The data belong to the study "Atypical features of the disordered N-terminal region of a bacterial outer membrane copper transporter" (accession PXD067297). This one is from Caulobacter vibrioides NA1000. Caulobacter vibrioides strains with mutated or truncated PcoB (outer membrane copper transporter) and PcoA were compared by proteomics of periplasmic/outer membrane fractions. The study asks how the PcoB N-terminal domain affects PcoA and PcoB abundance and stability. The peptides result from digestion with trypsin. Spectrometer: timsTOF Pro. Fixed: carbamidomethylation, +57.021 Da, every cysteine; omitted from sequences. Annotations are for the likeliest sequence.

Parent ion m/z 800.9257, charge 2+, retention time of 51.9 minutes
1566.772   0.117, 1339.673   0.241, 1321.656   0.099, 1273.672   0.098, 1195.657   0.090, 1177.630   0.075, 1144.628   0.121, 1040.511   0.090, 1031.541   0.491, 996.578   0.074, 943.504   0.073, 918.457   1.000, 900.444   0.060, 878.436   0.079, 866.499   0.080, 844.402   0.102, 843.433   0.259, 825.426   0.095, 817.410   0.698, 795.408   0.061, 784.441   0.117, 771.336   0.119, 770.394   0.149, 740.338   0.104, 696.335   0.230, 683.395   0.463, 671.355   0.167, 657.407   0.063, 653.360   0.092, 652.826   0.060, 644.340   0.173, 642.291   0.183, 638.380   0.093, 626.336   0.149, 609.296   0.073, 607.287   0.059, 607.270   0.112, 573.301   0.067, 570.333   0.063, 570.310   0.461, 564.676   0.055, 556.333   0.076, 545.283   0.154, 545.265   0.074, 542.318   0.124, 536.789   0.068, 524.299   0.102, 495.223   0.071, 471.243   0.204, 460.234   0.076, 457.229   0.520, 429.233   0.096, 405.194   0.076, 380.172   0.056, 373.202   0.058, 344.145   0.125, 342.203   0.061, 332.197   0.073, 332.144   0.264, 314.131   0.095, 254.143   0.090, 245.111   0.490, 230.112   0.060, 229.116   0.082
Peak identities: y3 at 405.194 | y5 at 607.270 | y7 at 817.410 | y8 at 918.457 | y9 at 1031.541 | y10 at 1144.628 | y11 at 1273.672 | b2 at 229.116 | b4 at 457.229 | b5 at 570.310 | b6 at 683.395 | b7 at 784.441 | y8-18 at 900.444 | a4 at 429.233 | a5 at 542.318 | int. VEL at 342.203 | int. DVE at 344.145
Possible identities:
1. LDVELITPIAMEEK, 99%
Modifications: none
Precursor error: -3.8 ppm
Matched intensity: 46%
Bond coverage: 8 of 13
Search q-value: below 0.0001
Protein match: Elongation factor Tu (tufA, Q99QM0)
Residues: 361-374
Termini: one end was not made by the enzyme
Order taken from the database: L1-D2, P8-I9, A10-M11, E12-K14